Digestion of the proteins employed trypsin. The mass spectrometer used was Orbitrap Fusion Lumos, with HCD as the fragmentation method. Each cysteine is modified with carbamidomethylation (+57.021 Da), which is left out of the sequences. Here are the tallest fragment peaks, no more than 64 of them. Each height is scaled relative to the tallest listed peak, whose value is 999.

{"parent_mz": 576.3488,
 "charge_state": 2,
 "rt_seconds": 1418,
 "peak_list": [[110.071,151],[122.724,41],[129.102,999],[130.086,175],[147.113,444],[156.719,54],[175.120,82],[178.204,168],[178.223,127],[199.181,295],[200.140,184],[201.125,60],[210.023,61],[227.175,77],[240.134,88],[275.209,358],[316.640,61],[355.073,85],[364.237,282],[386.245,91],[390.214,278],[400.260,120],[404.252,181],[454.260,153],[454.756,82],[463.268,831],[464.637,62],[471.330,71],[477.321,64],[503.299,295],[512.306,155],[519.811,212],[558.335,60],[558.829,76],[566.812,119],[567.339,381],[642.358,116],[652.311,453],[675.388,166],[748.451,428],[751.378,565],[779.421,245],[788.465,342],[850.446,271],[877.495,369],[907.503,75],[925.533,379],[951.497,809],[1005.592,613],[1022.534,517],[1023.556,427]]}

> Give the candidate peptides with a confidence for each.
LLHIRDEKK, very strong, 99%

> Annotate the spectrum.
H immonium: 110.071
y1-H2O: 129.102
y1-NH3: 130.086
y1: 147.113
a2: 199.181
b2: 227.175
y2: 275.209
b3: 364.237
y3-H2O: 386.245
y3: 404.252
y7-H2O++: 454.260
y7-NH3++: 454.756
y7++: 463.268
b4: 477.321
b8++: 503.299
y8++: 519.811
prec-H2O++: 567.339
y5: 675.388
b6: 748.451
y6: 788.465
b7: 877.495
y7: 925.533
b8: 1005.592
Probable co-eluting peptide: KATVVYQGER (2+), giving y1 175.120, b2 200.140, b4 400.260, y5 652.311, y6 751.378, y7 850.446, y8 951.497, y9 1022.534